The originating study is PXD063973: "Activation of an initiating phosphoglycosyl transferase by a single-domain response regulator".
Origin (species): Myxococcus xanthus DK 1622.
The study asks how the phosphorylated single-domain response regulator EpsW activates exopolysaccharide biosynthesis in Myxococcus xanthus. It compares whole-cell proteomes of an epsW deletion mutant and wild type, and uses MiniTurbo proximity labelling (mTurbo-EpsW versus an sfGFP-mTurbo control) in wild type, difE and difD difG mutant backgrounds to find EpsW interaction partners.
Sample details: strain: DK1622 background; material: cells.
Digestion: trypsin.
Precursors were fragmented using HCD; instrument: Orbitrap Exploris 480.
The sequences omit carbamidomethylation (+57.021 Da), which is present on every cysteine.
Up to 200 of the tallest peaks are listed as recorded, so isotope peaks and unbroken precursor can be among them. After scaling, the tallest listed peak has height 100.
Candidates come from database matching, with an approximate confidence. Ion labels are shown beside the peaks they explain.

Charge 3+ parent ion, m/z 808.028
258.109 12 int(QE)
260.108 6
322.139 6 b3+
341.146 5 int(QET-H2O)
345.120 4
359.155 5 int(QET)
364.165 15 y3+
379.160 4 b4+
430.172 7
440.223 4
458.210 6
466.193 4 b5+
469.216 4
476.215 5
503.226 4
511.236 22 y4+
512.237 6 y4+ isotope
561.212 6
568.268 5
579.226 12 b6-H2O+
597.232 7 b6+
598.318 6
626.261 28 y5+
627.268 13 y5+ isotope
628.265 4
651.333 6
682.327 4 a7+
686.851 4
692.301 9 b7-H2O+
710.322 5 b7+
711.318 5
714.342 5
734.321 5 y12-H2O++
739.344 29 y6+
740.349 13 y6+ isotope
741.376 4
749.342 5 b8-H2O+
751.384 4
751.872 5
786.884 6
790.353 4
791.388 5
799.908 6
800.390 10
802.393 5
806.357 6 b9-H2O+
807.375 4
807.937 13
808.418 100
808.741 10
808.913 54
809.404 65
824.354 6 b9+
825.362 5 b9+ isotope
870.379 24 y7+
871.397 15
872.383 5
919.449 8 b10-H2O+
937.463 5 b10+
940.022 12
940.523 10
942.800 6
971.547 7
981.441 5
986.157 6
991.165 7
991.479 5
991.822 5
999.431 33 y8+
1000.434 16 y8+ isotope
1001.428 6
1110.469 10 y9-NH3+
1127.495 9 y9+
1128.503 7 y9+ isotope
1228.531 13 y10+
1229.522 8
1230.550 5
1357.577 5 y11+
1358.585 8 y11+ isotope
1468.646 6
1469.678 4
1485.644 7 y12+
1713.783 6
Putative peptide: SFSGSMIGGIQETQEMLDFCGK [leaning, 70%]; or SFSGSMIGGIQETQEMIDFCGK [doubtful, 30%]
Leucine and isoleucine cannot be told apart here.
Neutral mass: 2421.062 Da